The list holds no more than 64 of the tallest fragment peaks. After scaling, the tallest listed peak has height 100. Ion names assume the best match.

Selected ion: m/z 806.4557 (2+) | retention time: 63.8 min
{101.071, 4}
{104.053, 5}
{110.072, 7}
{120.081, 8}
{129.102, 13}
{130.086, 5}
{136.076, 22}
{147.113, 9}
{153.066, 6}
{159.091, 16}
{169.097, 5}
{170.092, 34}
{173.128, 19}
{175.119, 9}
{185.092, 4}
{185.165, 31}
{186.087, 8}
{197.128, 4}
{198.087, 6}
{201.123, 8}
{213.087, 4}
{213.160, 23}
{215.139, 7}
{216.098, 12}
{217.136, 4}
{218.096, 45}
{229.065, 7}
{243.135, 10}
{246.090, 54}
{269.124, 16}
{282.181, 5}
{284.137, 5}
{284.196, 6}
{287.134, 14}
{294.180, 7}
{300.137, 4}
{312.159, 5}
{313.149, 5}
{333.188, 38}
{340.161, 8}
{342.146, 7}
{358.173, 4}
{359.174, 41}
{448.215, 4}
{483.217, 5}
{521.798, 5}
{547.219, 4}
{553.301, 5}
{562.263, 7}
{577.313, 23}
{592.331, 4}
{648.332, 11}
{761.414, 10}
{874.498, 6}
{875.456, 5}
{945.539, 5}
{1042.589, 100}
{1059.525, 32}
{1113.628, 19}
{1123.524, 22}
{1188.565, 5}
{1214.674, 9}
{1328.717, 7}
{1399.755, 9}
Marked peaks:
1042.589: y10
333.188: y3
185.165: a2
213.160: b2
1113.628: y11
269.124: internal ANT-H2O
287.134: internal ANT
648.332: y6
761.414: y7
1214.674: y12
1399.755: y14
175.119: y1
1328.717: y13
284.196: b3
874.498: y8
521.798: y10²⁺
553.301: b6-NH3
282.181: internal PAL
945.539: y9
448.215: y4
358.173: internal ANTA
Matches:
1. LVANTAPALLSLDGTR [99%]
Mods: none
Formula: C70H122N20O23
Monoisotopic mass: 1610.8992 Da
Mass error: -1.4 ppm
Bonds covered: 12 of 15
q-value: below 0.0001
Protein's organism: Drosophila melanogaster
Observed mass: 1610.897 Da

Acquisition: Species: Drosophila melanogaster. Digestion: trypsin. Fragmentation: HCD; instrument: Q Exactive.